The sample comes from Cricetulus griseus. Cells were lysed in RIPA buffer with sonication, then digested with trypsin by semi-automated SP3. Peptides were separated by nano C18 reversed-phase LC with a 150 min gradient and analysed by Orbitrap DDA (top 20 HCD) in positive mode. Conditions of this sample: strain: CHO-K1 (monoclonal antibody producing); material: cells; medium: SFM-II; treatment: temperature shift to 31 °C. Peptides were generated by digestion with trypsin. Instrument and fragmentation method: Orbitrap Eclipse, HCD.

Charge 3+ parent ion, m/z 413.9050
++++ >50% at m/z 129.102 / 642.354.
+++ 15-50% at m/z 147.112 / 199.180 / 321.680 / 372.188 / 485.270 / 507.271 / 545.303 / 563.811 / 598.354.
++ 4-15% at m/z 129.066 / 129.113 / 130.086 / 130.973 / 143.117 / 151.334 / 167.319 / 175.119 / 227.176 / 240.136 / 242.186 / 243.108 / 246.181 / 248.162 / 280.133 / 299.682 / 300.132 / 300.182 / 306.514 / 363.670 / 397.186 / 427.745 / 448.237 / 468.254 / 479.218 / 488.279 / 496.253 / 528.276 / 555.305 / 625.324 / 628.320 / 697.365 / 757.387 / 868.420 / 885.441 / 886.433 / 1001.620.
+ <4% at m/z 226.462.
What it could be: {"LLKQDPGNQVK": "99%"}
PTMs: none; Formula: C54H94N16O17; Calculated mass: 1238.6983 Da; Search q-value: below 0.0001; Precursor neutral mass: 1238.693 Da; Order not fixed by the main ion series: N8-Q9
Labelled peaks: 129.102 [y1-H2O], 130.086 [y1-NH3], 147.112 [y1], 199.180 [a2], 227.176 [b2], 242.186 [internal-LK], 243.108 [internal-NQ], 246.181 [y2], 299.682 [b5²⁺], 321.680 [y6²⁺], 372.188 [internal-KQD], 485.270 [internal-LKQD], 488.279 [y4], 496.253 [internal-PGNQV], 507.271 [y9²⁺], 528.276 [y5-NH3], 545.303 [y5], 555.305 [y10-NH3²⁺], 563.811 [y10²⁺], 598.354 [b5], 625.324 [y6-NH3], 642.354 [y6], 757.387 [y7], 868.420 [y8-NH3], 885.441 [y8]